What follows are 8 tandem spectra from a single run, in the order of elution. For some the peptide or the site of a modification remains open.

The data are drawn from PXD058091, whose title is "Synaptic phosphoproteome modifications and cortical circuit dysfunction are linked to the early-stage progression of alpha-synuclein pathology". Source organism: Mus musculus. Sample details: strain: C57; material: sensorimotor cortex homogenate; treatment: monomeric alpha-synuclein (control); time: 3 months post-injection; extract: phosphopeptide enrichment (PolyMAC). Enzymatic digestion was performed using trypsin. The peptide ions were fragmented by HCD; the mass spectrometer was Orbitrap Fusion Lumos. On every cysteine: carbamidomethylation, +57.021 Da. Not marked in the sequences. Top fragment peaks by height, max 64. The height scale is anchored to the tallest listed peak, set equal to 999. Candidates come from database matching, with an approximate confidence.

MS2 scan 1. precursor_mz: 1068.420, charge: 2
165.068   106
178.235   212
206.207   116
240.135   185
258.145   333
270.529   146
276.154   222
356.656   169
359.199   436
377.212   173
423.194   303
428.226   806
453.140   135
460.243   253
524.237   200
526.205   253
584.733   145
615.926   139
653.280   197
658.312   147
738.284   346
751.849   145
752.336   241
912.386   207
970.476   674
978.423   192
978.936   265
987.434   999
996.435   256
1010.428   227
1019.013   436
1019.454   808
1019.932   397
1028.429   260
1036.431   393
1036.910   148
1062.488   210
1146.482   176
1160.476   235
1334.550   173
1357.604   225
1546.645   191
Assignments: 258.145 -> y2-H2O; 276.154 -> y2; 359.199 -> b3; 423.194 -> y3; 428.226 -> b4-H3PO4; 460.243 -> y4-CH4SO; 524.237 -> y4; 526.205 -> b4; 653.280 -> y5; 738.284 -> b6; 1062.488 -> b10-H3PO4; 1146.482 -> y9-CH4SO; 1160.476 -> b10; 1334.550 -> y11-CH4SO; 1546.645 -> y13-CH4SO
Peptide: TTRS[Phospho]PDTSAYCYETM[Oxidation]EK
How sure: strong, 95%
Monoisotopic mass: 2134.8225 Da; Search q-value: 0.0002

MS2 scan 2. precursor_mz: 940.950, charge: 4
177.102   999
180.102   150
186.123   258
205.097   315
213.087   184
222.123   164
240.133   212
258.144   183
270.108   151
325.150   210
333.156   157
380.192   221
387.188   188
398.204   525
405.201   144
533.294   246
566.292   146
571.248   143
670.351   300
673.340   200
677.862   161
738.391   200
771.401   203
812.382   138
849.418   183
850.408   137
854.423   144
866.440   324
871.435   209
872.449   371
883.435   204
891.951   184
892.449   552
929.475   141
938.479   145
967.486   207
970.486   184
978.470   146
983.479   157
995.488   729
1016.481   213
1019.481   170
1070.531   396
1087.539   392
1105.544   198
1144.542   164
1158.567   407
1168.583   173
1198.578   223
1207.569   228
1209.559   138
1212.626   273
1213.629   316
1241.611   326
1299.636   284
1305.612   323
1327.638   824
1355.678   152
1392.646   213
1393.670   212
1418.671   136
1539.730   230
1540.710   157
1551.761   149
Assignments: 177.102 -> a2; 186.123 -> internal GK; 205.097 -> b2; 213.087 -> internal PD; 258.144 -> y2-H2O; 270.108 -> internal PDG; 333.156 -> b3; 387.188 -> y3-H2O; 398.204 -> internal PTAQ; 405.201 -> y3; 533.294 -> y4; 566.292 -> internal PDGKPA; 670.351 -> y5; 673.340 -> b6; 771.401 -> y6; 854.423 -> b8-NH3; 871.435 -> b8; 872.449 -> y7; 983.479 -> y8-NH3; 1070.531 -> b10; 1087.539 -> y9; 1158.567 -> y10; 1168.583 -> y22-H3PO4^2+; 1198.578 -> b11; 1241.611 -> y11-CH4SO; 1299.636 -> a12; 1305.612 -> y11; 1327.638 -> b12; 1418.671 -> y12; 1539.730 -> b14
Peptide: GFQPSRPTAQQEPDGKPASS[Phospho]PVIM[Oxidation]ASQTTHKEEK
How sure: moderate, 75%
Runners-up: GFQPSRPTAQQEPDGKPAS[Phospho]SPVIM[Oxidation]ASQTTHKEEK, very weak, 25%

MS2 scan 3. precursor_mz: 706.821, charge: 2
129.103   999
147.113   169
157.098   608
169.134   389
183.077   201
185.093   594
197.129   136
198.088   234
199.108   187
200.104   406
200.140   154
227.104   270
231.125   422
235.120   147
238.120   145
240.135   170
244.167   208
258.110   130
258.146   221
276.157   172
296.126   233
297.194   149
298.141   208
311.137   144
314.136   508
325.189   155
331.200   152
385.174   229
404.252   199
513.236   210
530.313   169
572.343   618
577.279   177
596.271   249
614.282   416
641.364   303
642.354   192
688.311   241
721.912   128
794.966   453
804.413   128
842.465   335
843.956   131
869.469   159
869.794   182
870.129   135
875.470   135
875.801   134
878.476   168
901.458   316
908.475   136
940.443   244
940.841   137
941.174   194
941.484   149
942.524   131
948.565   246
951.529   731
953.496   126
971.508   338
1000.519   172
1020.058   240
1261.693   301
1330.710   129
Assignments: 129.103 -> y1-H2O; 147.113 -> y1; 198.088 -> b3-H2O; 244.167 -> y2; 331.200 -> y3; 642.354 -> y6-H3PO4; 842.465 -> y8-H3PO4; 940.443 -> y8; 971.508 -> y9-H3PO4
Peptide: GSAQESLDT[Phospho]ISPK
How sure: weak, 40%
Runners-up: GSAQES[Phospho]LDTISPK, weak, 40%; GSAQESLDTIS[Phospho]PK, very weak, 10%

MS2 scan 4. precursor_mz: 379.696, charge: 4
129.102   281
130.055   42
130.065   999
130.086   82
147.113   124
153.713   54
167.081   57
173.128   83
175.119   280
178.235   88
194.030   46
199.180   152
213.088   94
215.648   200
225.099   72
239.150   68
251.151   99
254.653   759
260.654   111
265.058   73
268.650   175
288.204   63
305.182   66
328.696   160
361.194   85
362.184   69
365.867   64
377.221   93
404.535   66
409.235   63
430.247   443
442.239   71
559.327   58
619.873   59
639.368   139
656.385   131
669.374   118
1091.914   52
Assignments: 175.119 -> y1; 215.648 -> y3^2+; 239.150 -> b2-NH3; 328.696 -> y5^2+; 377.221 -> y6^2+; 559.327 -> y4; 656.385 -> y5
Peptide: VRGWS[Phospho]PPPEVRR
How sure: strong, 90%
Monoisotopic mass: 1514.7507 Da; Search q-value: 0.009

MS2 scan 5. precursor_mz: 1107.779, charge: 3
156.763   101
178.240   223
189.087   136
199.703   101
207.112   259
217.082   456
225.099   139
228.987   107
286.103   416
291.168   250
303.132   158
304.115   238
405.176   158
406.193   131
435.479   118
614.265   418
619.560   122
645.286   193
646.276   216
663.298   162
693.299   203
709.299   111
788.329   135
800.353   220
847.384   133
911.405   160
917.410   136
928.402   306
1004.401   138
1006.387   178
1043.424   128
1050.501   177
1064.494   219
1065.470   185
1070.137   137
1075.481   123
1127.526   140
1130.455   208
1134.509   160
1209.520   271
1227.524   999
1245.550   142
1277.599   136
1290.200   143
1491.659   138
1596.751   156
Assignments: 189.087 -> a2; 217.082 -> b2; 286.103 -> b3-H2O; 291.168 -> y3; 303.132 -> internal SNT; 304.115 -> b3; 406.193 -> y4; 614.265 -> y11^2+; 645.286 -> y6-H2O; 646.276 -> y6-NH3; 663.298 -> y6; 693.299 -> internal PSDQHQ; 800.353 -> y7; 928.402 -> y8; 1043.424 -> y9; 1130.455 -> y10; 1209.520 -> y11-H2O; 1227.524 -> y11
Peptide: TDSFSNTASS[Phospho]PDATS[Phospho]PTGPLPSDQHQEDSGK
How sure: very weak, 25%
Runners-up: TDSFSNTAS[Phospho]SPDATS[Phospho]PTGPLPSDQHQEDSGK, very weak, 10%; TDSFSNTASSPDATS[Phospho]PT[Phospho]GPLPSDQHQEDSGK, very weak, 5%; TDSFSNTAS[Phospho]S[Phospho]PDATSPTGPLPSDQHQEDSGK, very weak, 5%

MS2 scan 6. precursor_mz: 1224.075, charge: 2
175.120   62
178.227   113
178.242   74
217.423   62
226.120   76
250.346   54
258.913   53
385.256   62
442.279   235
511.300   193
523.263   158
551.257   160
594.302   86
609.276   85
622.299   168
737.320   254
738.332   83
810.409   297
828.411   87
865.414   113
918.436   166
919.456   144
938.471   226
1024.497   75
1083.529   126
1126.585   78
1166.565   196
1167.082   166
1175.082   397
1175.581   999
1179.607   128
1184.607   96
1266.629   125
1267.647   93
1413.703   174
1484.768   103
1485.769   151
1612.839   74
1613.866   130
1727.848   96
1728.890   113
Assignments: 175.120 -> y1; 226.120 -> internal GAP; 385.256 -> y3; 442.279 -> y4; 511.300 -> y5-H3PO4; 523.263 -> a5; 551.257 -> b5; 594.302 -> a6; 609.276 -> y5; 622.299 -> b6; 737.320 -> b7; 810.409 -> y8-H3PO4; 865.414 -> b8; 918.436 -> b9-H2O; 938.471 -> y10-H3PO4; 1083.529 -> b10; 1175.082 -> prec-H3PO4^2+; 1175.581 -> prec-H3PO4^2+ isotope; 1179.607 -> y12-H3PO4; 1266.629 -> b12-NH3; 1413.703 -> y14-H3PO4; 1484.768 -> y15-H3PO4; 1485.769 -> y15-H3PO4 isotope; 1612.839 -> y16-H3PO4; 1727.848 -> y17-H3PO4
Peptide: LGDQHADKAFSIQGAPSDS[Phospho]GPLR
How sure: very strong, 99%
Monoisotopic mass: 2446.1278 Da

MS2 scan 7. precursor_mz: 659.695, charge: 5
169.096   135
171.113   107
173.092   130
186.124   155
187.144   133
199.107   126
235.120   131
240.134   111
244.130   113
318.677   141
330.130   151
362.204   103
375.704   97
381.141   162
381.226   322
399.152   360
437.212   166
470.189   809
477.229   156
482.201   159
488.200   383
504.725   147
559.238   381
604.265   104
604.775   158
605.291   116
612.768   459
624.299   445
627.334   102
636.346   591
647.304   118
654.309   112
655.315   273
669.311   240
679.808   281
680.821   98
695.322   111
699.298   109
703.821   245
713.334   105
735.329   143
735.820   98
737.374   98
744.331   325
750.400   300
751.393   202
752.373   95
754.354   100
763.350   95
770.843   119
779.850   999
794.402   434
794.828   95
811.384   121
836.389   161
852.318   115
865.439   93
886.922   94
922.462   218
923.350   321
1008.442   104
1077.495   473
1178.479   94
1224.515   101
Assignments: 171.113 -> a2; 199.107 -> b2; 318.677 -> y6^2+; 381.226 -> y3; 504.725 -> b9^2+; 612.768 -> b11-H3PO4^2+; 636.346 -> y6; 669.311 -> b12-H3PO4^2+; 679.808 -> y13^2+; 735.329 -> y14-H2O^2+; 735.820 -> y14-NH3^2+; 744.331 -> y14^2+; 763.350 -> b14-H3PO4^2+; 770.843 -> y15-H2O^2+; 779.850 -> y15^2+; 836.389 -> y16^2+; 886.922 -> y17^2+; 1008.442 -> b9; 1077.495 -> y10; 1224.515 -> b11-H3PO4
Peptide: TPSELHNDNFS[Phospho]LSTIAEGSHPNDDPSAPHK
How sure: moderate, 80%

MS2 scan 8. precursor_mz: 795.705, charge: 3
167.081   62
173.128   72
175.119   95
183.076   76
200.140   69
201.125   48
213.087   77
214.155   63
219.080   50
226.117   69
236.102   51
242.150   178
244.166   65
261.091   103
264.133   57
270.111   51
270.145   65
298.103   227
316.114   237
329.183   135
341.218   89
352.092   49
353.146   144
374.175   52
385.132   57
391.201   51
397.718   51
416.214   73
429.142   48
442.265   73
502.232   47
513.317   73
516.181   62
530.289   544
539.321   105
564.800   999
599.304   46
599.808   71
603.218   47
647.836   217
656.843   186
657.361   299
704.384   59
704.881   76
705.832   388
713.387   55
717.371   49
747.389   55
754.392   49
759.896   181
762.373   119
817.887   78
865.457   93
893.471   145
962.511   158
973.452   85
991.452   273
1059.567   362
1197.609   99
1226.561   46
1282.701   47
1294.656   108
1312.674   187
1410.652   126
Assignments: 173.128 -> internal SI-CO; 175.119 -> y1; 183.076 -> b2-H2O; 201.125 -> internal SI; 214.155 -> internal IQ-CO; 219.080 -> internal MS; 226.117 -> internal PQ; 242.150 -> internal IQ; 298.103 -> b3-H2O; 316.114 -> b3; 329.183 -> y6^2+; 352.092 -> internal PSS[Phospho]; 397.718 -> y7^2+; 416.214 -> internal SSIQ; 429.142 -> b4-H2O; 442.265 -> internal SIQI; 513.317 -> y4; 516.181 -> b5-H2O; 530.289 -> y10^2+; 564.800 -> y11-H3PO4^2+; 603.218 -> b6-H2O; 656.843 -> y13-H3PO4^2+; 657.361 -> y6; 705.832 -> y13^2+; 713.387 -> y14-H3PO4^2+; 762.373 -> y14^2+; 817.887 -> y15-NH3^2+; 865.457 -> y8; 962.511 -> y9; 1059.567 -> y10; 1226.561 -> y11; 1312.674 -> y13-H3PO4; 1410.652 -> y13
Peptide: EADMSSIQIPSS[Phospho]PPAHGSPQLR
How sure: strong, 95%
Monoisotopic mass: 2384.0832 Da; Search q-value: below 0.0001